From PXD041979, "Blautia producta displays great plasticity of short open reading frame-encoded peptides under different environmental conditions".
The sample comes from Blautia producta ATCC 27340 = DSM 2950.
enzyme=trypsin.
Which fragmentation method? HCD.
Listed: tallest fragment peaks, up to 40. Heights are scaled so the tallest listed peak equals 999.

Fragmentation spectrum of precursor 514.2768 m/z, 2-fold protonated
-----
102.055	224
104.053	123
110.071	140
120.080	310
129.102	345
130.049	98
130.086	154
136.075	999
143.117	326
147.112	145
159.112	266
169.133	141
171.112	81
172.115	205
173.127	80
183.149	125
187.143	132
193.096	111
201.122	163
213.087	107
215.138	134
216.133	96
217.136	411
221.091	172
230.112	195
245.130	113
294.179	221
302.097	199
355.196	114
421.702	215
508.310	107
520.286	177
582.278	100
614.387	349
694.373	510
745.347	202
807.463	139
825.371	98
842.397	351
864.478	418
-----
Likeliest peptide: YGIGETLFK
Confidence: 99%
PTMs: none | Calculated mass: 1026.5386 Da | Explained intensity: 45% | From protein: ABC transporter substrate-binding protein (GXM18_23095, A0ABX6JD72) | Species: Blautia producta | Measured neutral mass: 1026.539 Da | Order not shown by the fragments: G4-E5, T6-L7
Interpreted peaks:
-----
102.055	224 <imm E>
104.053	123 <?>
110.071	140 <?>
120.080	310 <imm F>
129.102	345 <y(1)-H2O+>
130.049	98 <?>
130.086	154 <y(1)-NH3+>
136.075	999 <imm Y>
143.117	326 <?>
147.112	145 <y(1)+>
159.112	266 <?>
169.133	141 <?>
171.112	81 <?>
172.115	205 <?>
173.127	80 <?>
183.149	125 <?>
187.143	132 <?>
193.096	111 <a(2)+>
201.122	163 <?>
213.087	107 <?>
215.138	134 <?>
216.133	96 <?>
217.136	411 <?>
221.091	172 <b(2)+>
230.112	195 <?>
245.130	113 <?>
294.179	221 <y(2)+>
302.097	199 <?>
355.196	114 <?>
421.702	215 <?>
508.310	107 <y(4)+>
520.286	177 <?>
582.278	100 <?>
614.387	349 <?>
694.373	510 <y(6)+>
745.347	202 <?>
807.463	139 <y(7)+>
825.371	98 <?>
842.397	351 <?>
864.478	418 <y(8)+>
-----